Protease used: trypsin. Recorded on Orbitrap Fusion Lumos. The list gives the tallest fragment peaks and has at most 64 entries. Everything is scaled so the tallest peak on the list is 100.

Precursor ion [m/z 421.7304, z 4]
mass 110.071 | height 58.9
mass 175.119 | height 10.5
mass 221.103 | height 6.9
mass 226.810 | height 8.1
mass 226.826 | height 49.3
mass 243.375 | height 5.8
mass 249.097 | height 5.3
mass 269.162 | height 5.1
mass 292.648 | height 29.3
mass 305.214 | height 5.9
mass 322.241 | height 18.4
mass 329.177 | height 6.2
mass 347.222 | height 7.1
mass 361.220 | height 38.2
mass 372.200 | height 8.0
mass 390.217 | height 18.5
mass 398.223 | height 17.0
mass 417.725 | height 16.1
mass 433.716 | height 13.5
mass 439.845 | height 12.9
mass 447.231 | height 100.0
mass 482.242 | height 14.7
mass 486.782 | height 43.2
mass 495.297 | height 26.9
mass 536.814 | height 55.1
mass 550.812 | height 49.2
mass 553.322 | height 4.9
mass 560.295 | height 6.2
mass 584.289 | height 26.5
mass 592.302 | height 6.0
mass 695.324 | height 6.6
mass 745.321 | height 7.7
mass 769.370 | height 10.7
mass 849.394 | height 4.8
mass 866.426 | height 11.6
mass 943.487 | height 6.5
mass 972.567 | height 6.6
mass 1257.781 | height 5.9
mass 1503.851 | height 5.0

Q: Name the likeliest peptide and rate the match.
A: (tmtpro)-RPYPPGQHGQSR [secure]

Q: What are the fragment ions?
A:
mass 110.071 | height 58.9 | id immonium H
mass 175.119 | height 10.5 | id y1
mass 221.103 | height 6.9 | id unknown
mass 226.810 | height 8.1 | id unknown
mass 226.826 | height 49.3 | id unknown
mass 243.375 | height 5.8 | id unknown
mass 249.097 | height 5.3 | id unknown
mass 269.162 | height 5.1 | id unknown
mass 292.648 | height 29.3 | id y5²⁺
mass 305.214 | height 5.9 | id intact tag
mass 322.241 | height 18.4 | id unknown
mass 329.177 | height 6.2 | id unknown
mass 347.222 | height 7.1 | id unknown
mass 361.220 | height 38.2 | id b3²⁺
mass 372.200 | height 8.0 | id y3-H2O
mass 390.217 | height 18.5 | id unknown
mass 398.223 | height 17.0 | id unknown
mass 417.725 | height 16.1 | id unknown
mass 433.716 | height 13.5 | id y8²⁺
mass 439.845 | height 12.9 | id unknown
mass 447.231 | height 100.0 | id y4
mass 482.242 | height 14.7 | id y9²⁺
mass 486.782 | height 43.2 | id b6²⁺
mass 495.297 | height 26.9 | id unknown
mass 536.814 | height 55.1 | id unknown
mass 550.812 | height 49.2 | id b7²⁺
mass 553.322 | height 4.9 | id unknown
mass 560.295 | height 6.2 | id unknown
mass 584.289 | height 26.5 | id y5
mass 592.302 | height 6.0 | id unknown
mass 695.324 | height 6.6 | id y6-NH3
mass 745.321 | height 7.7 | id unknown
mass 769.370 | height 10.7 | id y7
mass 849.394 | height 4.8 | id y8-NH3
mass 866.426 | height 11.6 | id y8
mass 943.487 | height 6.5 | id unknown
mass 972.567 | height 6.6 | id b6
mass 1257.781 | height 5.9 | id unknown
mass 1503.851 | height 5.0 | id unknown

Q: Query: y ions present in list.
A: y1, y4, y5, y7, y8 and y9.

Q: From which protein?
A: Small ribosomal subunit protein uS4A (rpsD1, Q6MJ35), residues 36 to 47.

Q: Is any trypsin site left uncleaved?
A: Missed sites: 0.